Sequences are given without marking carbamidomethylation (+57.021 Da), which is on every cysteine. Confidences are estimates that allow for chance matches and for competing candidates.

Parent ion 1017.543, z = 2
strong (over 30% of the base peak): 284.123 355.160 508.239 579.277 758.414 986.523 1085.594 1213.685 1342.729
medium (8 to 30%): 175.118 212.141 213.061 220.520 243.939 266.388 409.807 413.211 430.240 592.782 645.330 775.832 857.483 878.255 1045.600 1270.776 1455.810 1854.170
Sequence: [Gln->pyro-Glu]-QLPADAIEKVEVITNPSAR
Estimated probability: 0.99
Chemical formula: C89H148N24O30; Monoisotopic mass: 2033.0793 Da; Cleavages seen: 11 of 18; Protein match: TonB-dependent receptor (Fjoh_4785, A5FAJ0); Position in protein: 199-217; Protein's organism: Flavobacterium johnsoniae; Precursor neutral mass: 2033.071 Da
Explained peaks:
y(1): 175.118
y(4): 430.240
y(6): 645.330
y(7): 758.414
y(8): 857.483
y(9): 986.523
y(10): 1085.594
y(11): 1213.685
y(12): 1342.729
y(13): 1455.810
b(5): 508.239
b(6): 579.277
y(4)-NH3: 413.211
PAD internal: 284.123
PADA internal: 355.160

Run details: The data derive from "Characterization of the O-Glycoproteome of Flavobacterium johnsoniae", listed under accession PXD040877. Organism: Flavobacterium johnsoniae UW101. Sample conditions: strain: UW101; extract: SDS-PAGE gel bands, trypsin digest. Proteolytic enzyme: trypsin. These spectra were measured on Orbitrap Fusion Lumos.